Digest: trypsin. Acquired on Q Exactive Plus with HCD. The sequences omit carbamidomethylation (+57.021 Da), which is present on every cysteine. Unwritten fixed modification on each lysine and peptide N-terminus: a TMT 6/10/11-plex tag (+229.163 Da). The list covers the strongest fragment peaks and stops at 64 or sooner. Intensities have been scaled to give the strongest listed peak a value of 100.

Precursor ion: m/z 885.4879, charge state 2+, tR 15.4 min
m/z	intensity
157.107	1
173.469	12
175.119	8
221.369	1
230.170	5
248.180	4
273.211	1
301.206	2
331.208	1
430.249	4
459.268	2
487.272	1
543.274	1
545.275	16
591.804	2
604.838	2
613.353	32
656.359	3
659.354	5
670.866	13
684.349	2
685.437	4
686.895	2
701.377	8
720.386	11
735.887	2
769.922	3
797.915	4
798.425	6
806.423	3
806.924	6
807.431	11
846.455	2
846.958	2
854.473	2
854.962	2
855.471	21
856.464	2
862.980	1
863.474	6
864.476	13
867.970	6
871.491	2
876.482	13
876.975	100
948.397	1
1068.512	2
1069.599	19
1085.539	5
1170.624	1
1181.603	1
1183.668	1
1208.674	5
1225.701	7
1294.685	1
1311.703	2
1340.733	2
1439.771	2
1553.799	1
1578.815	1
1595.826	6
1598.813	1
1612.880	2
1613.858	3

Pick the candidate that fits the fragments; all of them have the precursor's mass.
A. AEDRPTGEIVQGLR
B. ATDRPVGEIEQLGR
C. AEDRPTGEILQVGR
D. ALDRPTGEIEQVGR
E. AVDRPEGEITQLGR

Answer: C, AEDRPTGEILQVGR. Ion types: b and y; matched: 15 for A, 4 for B, 22 for C, 13 for D and 4 for E.

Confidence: 0.99
Peak identities: 175.119 = y1, 331.208 = y3, 459.268 = y4, 685.437 = y6, 871.491 = y8, 1069.599 = y10, 1225.701 = y11, 613.353 = y11²⁺, 1340.733 = y12, 670.866 = y12²⁺, 301.206 = b1, 430.249 = b2, 545.275 = b3, 701.377 = b4, 798.425 = b5, 1085.539 = b8, 543.274 = b8²⁺, 1311.703 = b10, 656.359 = b10²⁺, 1439.771 = b11, 720.386 = b11²⁺, 769.922 = b12²⁺, 157.107 = y1-H2O, 854.473 = y8-NH3, 1208.674 = y11-NH3, 604.838 = y11-NH3²⁺, 684.349 = b4-NH3, 1068.512 = b8-NH3, 1181.603 = b9-NH3, 1294.685 = b10-NH3, 273.211 = a1, 876.482 = parent-H2O²⁺, 876.975 = parent-NH3²⁺, 230.170 = whole tag